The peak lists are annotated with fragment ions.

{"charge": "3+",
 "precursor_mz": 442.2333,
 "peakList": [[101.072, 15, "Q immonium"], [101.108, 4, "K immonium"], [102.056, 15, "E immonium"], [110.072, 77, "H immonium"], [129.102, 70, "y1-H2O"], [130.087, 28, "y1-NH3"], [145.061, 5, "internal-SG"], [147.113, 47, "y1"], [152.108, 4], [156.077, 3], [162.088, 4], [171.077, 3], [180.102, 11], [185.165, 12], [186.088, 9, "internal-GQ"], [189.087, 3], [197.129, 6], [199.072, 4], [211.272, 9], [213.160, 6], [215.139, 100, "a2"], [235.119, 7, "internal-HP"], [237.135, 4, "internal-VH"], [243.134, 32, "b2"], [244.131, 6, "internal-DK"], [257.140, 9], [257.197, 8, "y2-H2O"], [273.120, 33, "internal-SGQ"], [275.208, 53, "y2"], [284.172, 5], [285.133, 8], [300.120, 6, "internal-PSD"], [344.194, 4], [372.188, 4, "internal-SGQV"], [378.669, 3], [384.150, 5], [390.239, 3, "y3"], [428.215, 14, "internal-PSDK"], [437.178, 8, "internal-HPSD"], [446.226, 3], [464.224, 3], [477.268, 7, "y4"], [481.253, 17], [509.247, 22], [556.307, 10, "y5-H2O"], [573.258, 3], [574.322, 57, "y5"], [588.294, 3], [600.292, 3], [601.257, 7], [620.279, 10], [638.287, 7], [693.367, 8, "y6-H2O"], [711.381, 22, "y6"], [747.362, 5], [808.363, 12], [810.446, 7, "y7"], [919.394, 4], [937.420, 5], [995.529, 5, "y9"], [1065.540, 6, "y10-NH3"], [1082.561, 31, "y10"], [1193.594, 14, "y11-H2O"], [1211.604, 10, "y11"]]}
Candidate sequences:
  LESGQVHPSDKK (prob. 99%)
Mods: none
Formula: C56H93N17O20
Theoretical neutral mass: 1323.6783 Da
Backbone bonds with an ion: 10 of 11
Taxon: Bacillus subtilis
Measured neutral mass: 1323.678 Da
Residues the ladder does not order: G4-Q5

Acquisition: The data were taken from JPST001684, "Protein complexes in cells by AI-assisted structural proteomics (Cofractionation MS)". Species of origin: Bacillus subtilis subsp. subtilis str. 168. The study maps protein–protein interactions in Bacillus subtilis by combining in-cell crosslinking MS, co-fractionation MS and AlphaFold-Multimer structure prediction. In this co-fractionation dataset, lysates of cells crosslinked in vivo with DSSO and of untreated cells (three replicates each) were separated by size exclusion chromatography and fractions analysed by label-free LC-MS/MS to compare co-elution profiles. Sample details: strain: 168. enzyme=trypsin. Recorded on Q Exactive.